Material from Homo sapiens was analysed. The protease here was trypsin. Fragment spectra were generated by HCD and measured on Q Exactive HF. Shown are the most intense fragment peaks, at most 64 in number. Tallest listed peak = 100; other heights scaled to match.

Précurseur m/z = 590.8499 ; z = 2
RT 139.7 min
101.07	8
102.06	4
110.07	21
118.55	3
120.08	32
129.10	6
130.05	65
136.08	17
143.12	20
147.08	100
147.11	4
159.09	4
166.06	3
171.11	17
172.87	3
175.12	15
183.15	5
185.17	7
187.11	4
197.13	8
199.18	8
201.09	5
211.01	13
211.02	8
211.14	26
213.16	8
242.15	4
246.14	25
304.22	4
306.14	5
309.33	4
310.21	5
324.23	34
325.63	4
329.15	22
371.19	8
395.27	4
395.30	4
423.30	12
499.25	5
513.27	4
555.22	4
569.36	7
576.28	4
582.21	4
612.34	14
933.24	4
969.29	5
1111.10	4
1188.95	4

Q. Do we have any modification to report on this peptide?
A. No modification to report.

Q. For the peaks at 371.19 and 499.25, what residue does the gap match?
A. The peaks are 128.06 apart, matching glutamine (Q) with residue mass 128.06.

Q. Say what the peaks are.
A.
147.08 y1
246.14 y2
569.36 y5
171.11 b2
242.15 b3
371.19 b4
499.25 b5
612.34 b6
130.05 y1-NH3
143.12 a2
183.15 internal IP-CO
185.17 internal LV-CO
201.09 internal AE
211.14 internal IP
213.16 internal LV
324.23 internal IPL
329.15 internal AEQ
423.30 internal PLLV
101.07 immonium Q
102.06 immonium E

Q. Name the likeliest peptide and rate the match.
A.
* AVAEQIPLLVQ 99%